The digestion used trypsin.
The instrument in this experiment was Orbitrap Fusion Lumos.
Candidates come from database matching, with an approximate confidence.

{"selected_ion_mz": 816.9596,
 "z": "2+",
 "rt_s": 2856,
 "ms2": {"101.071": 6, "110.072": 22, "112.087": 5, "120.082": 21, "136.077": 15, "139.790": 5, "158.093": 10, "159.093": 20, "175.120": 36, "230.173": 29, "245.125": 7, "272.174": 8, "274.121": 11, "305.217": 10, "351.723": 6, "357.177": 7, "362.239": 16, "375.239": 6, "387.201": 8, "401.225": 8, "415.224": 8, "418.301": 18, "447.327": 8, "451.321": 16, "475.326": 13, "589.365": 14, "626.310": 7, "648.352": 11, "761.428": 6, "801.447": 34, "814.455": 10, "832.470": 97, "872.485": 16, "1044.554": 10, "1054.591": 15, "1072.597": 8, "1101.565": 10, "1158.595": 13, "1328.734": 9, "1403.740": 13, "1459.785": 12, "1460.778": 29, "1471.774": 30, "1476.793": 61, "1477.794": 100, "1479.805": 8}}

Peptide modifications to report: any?
Yes, this peptide carries a TMTpro tag on the N-terminus.

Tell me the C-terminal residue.
R (arginine).

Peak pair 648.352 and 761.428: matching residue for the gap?
A gap of 113.076 fits leucine or isoleucine (L/I), residue mass 113.084.

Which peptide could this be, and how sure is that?
* [TMTpro]-GLGGPDAISWISR 0.99

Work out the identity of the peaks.
R-NH3 immonium = 112.087, y1-NH3 = 158.093, W immonium = 159.093, y1 = 175.120, y2-NH3 = 245.125, int SW = 274.121, tag ion = 305.217, b1 = 362.239, y3 = 375.239, a2 = 447.327, b2 = 475.326, b4 = 589.365, y5 = 648.352, y6 = 761.428, b6 = 801.447, y7-H2O = 814.455, y7 = 832.470, b7 = 872.485, y9 = 1044.554, b9-H2O = 1054.591, b9 = 1072.597, y10 = 1101.565, y11 = 1158.595

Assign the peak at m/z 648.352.
The peak at m/z 648.352 comes from y5, that is, the last 5 residues (SWISR), charge 1+.